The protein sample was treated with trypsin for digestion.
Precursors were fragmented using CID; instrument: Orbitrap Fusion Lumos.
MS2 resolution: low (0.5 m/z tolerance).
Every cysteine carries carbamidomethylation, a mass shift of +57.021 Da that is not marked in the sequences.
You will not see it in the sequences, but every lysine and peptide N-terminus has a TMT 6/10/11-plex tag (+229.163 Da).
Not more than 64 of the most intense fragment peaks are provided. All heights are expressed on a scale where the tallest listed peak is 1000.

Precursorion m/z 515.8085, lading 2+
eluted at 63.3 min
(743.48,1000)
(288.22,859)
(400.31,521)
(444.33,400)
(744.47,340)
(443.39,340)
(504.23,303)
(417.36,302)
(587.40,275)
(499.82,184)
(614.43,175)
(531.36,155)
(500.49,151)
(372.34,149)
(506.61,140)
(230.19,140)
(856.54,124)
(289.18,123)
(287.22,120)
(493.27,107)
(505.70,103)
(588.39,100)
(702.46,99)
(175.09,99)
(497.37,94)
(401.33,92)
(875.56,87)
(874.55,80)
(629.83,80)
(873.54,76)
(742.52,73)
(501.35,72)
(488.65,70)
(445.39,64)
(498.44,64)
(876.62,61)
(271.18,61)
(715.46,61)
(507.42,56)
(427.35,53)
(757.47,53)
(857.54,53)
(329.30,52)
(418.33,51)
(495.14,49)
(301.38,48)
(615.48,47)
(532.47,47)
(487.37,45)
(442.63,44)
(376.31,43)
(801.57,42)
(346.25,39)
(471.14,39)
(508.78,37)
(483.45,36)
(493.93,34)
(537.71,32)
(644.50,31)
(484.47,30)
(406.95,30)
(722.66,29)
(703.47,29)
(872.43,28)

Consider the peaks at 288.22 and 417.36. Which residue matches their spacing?
The observed gap, 129.14, agrees with the residue mass of glutamate (E), 129.04.

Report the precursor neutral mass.
1029.602 Da, obtained as 2 × (m/z − 1.00728).

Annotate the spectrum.
175.09 -> y1, 288.22 -> y2, 417.36 -> y3, 587.40 -> y5, 702.46 -> y6, 329.30 -> b1, 444.33 -> b2, 614.43 -> b4, 743.48 -> b5, 856.54 -> b6, 271.18 -> y2-NH3, 400.31 -> y3-NH3, 497.37 -> b3-H2O, 301.38 -> a1, 487.37 -> a3, 715.46 -> a5, 401.33 -> y3-NH3 iso1, 418.33 -> y3 iso1, 445.39 -> b2 iso1, 588.39 -> y5 iso1, 615.48 -> b4 iso1, 703.47 -> y6 iso1, 744.47 -> b5 iso1, 857.54 -> b6 iso1

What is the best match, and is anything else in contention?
{"VDAVELR": "95%"}